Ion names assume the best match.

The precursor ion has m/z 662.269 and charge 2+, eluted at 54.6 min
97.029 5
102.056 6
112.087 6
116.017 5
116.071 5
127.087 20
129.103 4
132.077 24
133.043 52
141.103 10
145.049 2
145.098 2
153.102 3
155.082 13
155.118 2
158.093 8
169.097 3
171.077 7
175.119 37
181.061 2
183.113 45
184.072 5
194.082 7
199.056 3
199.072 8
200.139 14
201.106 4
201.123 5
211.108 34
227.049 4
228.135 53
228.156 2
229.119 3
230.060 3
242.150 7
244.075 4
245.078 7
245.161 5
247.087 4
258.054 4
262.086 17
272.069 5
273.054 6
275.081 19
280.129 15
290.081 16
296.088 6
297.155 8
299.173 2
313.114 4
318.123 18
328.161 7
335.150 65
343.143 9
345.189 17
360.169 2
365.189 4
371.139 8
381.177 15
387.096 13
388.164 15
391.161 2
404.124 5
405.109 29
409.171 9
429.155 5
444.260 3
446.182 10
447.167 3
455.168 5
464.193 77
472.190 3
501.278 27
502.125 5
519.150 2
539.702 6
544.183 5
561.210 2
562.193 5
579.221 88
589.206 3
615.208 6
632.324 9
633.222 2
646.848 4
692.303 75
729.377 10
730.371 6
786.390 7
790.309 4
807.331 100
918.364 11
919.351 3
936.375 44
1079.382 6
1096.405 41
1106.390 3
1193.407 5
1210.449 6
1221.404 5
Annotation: {"E immonium": 102.056, "R-NH3 immonium": 112.087, "C(cam) immonium": 133.043, "y1-NH3": 158.093, "y1": 175.119, "a2": 200.139, "internal DI-CO": 201.123, "b2-NH3": 211.108, "b2": 228.135, "internal DI": 229.119, "internal ED": 245.078, "internal NC(cam)-CO": 247.087, "internal C(cam)E-CO": 262.086, "internal C(cam)E-H2O": 272.069, "internal NC(cam)": 275.081, "internal C(cam)E": 290.081, "y2-NH3": 318.123, "y2": 335.150, "a3": 360.169, "b3-NH3": 371.139, "internal C(cam)ED-H2O": 387.096, "b3": 388.164, "internal NC(cam)E": 404.124, "internal C(cam)ED": 405.109, "y3-H2O": 446.182, "y3-NH3": 447.167, "y3": 464.193, "internal NC(cam)ED": 519.150, "y8-H2O 2+": 539.702, "y4-H2O": 561.210, "y4-NH3": 562.193, "y4": 579.221, "b5-NH3": 615.208, "y5": 692.303, "y6-NH3": 790.309, "y6": 807.331, "y7-H2O": 918.364, "y7-NH3": 919.351, "y7": 936.375, "y8-NH3": 1079.382, "y8": 1096.405, "y9": 1210.449}
Sequence: LNC(cam)EDIDEC(cam)R - 99%
Chemical formula: C50H82N16O22S2
Intensity explained: 69%
Source protein: EGF-containing fibulin-like extracellular matrix protein 1 (EFEMP1, Q12805)
Observed mass: 1322.523 Da
Order not shown by the fragments: none

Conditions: Sampled organism(s): Homo sapiens. Recorded for this sample: material: cartilage; clinical group: osteoarthritis. Proteins were cut into peptides with trypsin. Instrument and fragmentation method: Q Exactive, HCD.